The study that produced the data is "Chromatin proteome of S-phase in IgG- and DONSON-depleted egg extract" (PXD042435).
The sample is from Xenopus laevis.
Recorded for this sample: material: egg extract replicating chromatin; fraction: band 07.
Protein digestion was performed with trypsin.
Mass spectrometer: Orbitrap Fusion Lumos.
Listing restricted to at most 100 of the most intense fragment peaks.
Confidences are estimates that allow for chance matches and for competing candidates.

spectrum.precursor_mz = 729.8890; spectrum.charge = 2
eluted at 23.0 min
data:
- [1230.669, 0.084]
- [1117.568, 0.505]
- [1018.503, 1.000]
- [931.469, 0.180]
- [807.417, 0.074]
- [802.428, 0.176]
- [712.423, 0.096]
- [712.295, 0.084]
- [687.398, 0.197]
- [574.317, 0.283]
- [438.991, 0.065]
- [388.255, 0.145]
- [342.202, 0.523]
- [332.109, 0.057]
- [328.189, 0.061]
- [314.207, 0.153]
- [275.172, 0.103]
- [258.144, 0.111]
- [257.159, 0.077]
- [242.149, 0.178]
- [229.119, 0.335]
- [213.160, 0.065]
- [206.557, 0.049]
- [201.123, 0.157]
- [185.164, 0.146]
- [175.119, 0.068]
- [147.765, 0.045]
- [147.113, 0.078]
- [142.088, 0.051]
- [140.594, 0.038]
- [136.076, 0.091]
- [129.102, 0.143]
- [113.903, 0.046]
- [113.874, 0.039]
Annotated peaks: y1-H2O (129.102); y1 (147.113); internal IV-CO (185.164); a2 (201.123); internal IV (213.160); b2 (229.119); internal LQ (242.149); y2-H2O (257.159); y2-NH3 (258.144); y2 (275.172); a3 (314.207); internal DIV (328.189); internal SED (332.109); b3 (342.202); y3 (388.255); y5 (574.317); y6 (687.398); y7 (802.428); y8 (931.469); y9 (1018.503); y10 (1117.568); y11 (1230.669)
Suggested sequence: LDIVSEDIGELQK [near certain, 99%]
Modifications: none; Chemical formula: C63H107N15O24; Mass error: +1.4 ppm; Intensity explained: 86%; Organism: Xenopus laevis; Precursor neutral mass: 1457.763 Da; Order not shown by the fragments: L1-D2, G9-E10